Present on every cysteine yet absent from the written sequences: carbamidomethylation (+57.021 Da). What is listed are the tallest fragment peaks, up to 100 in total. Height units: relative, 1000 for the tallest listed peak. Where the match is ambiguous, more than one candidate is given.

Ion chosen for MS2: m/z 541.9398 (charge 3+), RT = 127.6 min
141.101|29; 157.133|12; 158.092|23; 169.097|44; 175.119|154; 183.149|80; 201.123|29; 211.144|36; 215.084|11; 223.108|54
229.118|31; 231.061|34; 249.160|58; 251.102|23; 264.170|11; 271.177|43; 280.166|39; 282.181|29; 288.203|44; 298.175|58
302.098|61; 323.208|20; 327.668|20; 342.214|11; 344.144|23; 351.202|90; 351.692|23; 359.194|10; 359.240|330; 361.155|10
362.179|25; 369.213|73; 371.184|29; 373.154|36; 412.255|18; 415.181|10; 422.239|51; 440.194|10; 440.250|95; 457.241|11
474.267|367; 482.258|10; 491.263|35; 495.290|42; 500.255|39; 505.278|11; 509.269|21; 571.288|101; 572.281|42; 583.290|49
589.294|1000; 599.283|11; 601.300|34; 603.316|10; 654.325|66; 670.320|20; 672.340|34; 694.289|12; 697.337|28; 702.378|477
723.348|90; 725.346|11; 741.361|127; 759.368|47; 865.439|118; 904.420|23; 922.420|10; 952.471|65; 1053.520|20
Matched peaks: [(175.12, "y1 +R"), (288.20, "y2 +L"), (359.24, "y3 +A"), (474.27, "y4 +D"), (589.29, "y5 +D"), (702.38, "y6 +I"), (351.69, "y6^2+"), (865.44, "y7 +Y"), (952.47, "y8 +S"), (1053.52, "y9 +T"), (169.10, "b2 +AP"), (282.18, "b3 +I"), (369.21, "b4 +S"), (440.25, "b5 +A"), (571.29, "b6 +M"), (672.34, "b7 +T"), (759.37, "b8 +S"), (158.09, "y1-17"), (271.18, "y2-17"), (342.21, "y3-17"), (457.24, "y4-17"), (264.17, "b3-18"), (351.20, "b4-18"), (422.24, "b5-18"), (654.33, "b7-18"), (741.36, "b8-18"), (904.42, "b9-18"), (141.10, "a2"), (412.26, "a5"), (183.15, "internal-PI-28"), (201.12, "internal-IS"), (211.14, "internal-PI"), (223.11, "internal-SY-28"), (229.12, "internal-ID"), (231.06, "internal-DD"), (251.10, "internal-SY"), (280.17, "internal-PIS-18"), (298.18, "internal-PIS"), (302.10, "internal-DDA"), (344.14, "internal-IDD"), (415.18, "internal-IDDA"), (500.26, "internal-PISAM"), (601.30, "internal-PISAMT")]
Sequence: APISAMTSYIDDALR
How sure: very strong
Formula: C70H114N18O24S; Error: +0.1 ppm; Intensity explained: 86%; Cleavages seen: 13 of 14; Protein: fructose-bisphosphate aldolase (B9G79_07520, A0A1Z3N7L0); Observed mass: 1622.798 Da; Order not fixed by the main ion series: A1-P2

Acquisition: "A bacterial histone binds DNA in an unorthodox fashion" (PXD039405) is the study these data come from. Conditions of this sample: organism: Bdellovibrio bacteriovorus; material: cells; extract: whole cell extract; method: Q Exactive, HCD, 120 min gradient. Protease used: trypsin. Fragmentation mode: HCD.